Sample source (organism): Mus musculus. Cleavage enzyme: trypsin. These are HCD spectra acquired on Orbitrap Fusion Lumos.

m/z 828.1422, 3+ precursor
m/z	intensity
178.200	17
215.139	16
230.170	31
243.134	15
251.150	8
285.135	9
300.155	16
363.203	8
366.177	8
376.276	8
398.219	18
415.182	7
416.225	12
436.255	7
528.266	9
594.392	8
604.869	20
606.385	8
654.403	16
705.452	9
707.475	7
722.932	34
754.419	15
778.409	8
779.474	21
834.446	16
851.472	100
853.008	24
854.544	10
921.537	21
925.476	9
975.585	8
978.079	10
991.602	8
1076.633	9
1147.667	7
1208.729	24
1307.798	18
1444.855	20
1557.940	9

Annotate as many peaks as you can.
[(851.472, "y(8)"), (722.932, "y(11)²⁺"), (230.170, "tag ion"), (853.008, "y(13)²⁺"), (1208.729, "y(9)"), (779.474, "y(12)²⁺"), (921.537, "y(14)²⁺"), (1444.855, "y(11)"), (604.869, "y(9)²⁺"), (1307.798, "y(10)"), (398.219, "y(4)-H2O"), (215.139, "a(2)"), (300.155, "b(3)"), (654.403, "y(10)²⁺"), (834.446, "y(8)-NH3"), (754.419, "y(7)"), (243.134, "b(2)"), (416.225, "y(4)"), (978.079, "y(15)²⁺"), (925.476, "b(8)"), (528.266, "b(5)"), (285.135, "HF internal"), (1557.940, "y(12)"), (594.392, "HVK[TMT6plex] internal"), (778.409, "b(7)"), (251.150, "IH internal"), (366.177, "DIH internal"), (436.255, "PPQL internal"), (415.182, "EGLD internal"), (707.475, "IHVK[TMT6plex] internal")]

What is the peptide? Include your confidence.
IEGLDIHFIHVK[TMT6plex]PPQLPSGR
Probability: 0.99

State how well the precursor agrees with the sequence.
The calculated value is m/z 828.1426, and the resulting error is -0.5 ppm.